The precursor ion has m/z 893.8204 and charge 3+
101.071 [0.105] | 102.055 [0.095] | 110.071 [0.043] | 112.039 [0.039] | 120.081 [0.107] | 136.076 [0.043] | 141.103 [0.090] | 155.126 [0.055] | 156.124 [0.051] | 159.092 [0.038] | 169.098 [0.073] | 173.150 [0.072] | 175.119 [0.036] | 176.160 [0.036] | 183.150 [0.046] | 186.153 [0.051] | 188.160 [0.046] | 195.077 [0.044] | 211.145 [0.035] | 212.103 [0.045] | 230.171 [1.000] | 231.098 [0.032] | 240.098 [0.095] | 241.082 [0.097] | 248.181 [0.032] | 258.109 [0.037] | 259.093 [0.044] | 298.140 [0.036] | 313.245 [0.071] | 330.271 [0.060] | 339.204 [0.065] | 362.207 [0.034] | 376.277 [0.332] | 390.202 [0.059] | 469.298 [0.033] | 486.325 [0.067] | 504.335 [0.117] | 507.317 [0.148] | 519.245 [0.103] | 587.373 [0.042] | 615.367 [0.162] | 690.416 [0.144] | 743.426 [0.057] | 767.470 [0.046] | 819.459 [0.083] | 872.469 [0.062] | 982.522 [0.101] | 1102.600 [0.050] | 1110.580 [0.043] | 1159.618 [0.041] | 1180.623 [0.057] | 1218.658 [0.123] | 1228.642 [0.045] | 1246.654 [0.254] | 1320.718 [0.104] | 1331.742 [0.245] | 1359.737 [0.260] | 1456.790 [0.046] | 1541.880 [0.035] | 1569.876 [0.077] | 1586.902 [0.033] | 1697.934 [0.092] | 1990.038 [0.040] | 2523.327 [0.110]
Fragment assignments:
m/z 230.171: tag ion
m/z 376.277: y1
m/z 1359.737: b8
m/z 1246.654: b7
m/z 1331.742: a8
m/z 690.416: y3
m/z 1218.658: a7
m/z 504.335: y2
m/z 101.071: imm Q
m/z 1320.718: y8
m/z 519.245: b2
m/z 982.522: y5
m/z 102.055: imm E
m/z 1697.934: b11
m/z 819.459: y4
m/z 1569.876: b10
m/z 486.325: y2-H2O
m/z 339.204: PLQ internal
m/z 390.202: b1
m/z 1102.600: b5
m/z 1456.790: b9
m/z 1228.642: b7-H2O
m/z 1110.580: y6
m/z 136.076: imm Y
m/z 1159.618: b6
m/z 1990.038: b13
m/z 159.092: imm W
m/z 1541.880: a10
m/z 362.207: a1
Peptide candidates:
1. (+229.16)-C(+57.02)EPK(+229.16)EGSLPLQYEWQK(+229.16) (prob. 0.99)
Mods: a TMT 6/10/11-plex tag on the N-terminus, carbamidomethylation on C1, a TMT 6/10/11-plex tag on K4 and a TMT 6/10/11-plex tag on K16
Precursor mass error: +1.8 ppm
Explained intensity: 64%
Backbone bonds with an ion: 13 of 15
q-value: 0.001
Protein's organism: Homo sapiens

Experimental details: The sample was sourced from Homo sapiens. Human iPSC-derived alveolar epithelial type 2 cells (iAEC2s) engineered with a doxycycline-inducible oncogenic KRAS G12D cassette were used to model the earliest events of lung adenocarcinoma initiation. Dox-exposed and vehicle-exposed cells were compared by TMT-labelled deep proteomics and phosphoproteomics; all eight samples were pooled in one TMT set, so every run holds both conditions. The proteins were cleaved with trypsin. The instrument in this experiment was Q Exactive HF-X. Processing: isotope clusters collapsed and converted to charge 1; other peaks left as measured.